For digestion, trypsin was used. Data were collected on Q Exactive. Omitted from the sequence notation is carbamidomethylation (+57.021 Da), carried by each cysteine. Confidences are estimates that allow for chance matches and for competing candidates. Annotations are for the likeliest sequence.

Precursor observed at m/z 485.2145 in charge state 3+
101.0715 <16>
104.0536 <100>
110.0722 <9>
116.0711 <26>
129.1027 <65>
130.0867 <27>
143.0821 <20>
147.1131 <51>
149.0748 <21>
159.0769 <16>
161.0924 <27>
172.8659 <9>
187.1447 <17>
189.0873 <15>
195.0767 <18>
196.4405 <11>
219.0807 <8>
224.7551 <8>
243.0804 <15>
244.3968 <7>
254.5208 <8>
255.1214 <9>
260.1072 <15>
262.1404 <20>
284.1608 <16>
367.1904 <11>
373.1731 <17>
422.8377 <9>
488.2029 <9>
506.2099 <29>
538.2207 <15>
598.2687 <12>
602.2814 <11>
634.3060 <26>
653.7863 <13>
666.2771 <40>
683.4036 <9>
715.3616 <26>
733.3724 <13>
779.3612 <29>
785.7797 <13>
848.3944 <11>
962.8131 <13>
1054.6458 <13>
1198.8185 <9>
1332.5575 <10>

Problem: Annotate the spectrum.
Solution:
m/z 101.07: imm(Q)
m/z 104.05: imm(M)
m/z 129.10: y1-H2O
m/z 130.09: y1-NH3
m/z 147.11: y1
m/z 219.08: int(M[Oxidation]A)
m/z 243.08: b2-NH3
m/z 260.11: b2
m/z 262.14: y2
m/z 367.19: y6++
m/z 373.17: y3-H2O
m/z 488.20: y4-H2O
m/z 506.21: y4
m/z 634.31: y5
m/z 715.36: y6-H2O
m/z 733.37: y6
m/z 848.39: y7

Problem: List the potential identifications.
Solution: MQM[Oxidation]AQDVKDEDK (99%)

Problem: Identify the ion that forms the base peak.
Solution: The peak at m/z 104.0536 is imm(M): the immonium ion of methionine.

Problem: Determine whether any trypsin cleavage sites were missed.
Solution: Count: 1. Location: after K8.

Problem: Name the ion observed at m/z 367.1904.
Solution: Assignment for m/z 367.1904: y6++, i.e. the last 6 residues (VKDEDK), charge 2+.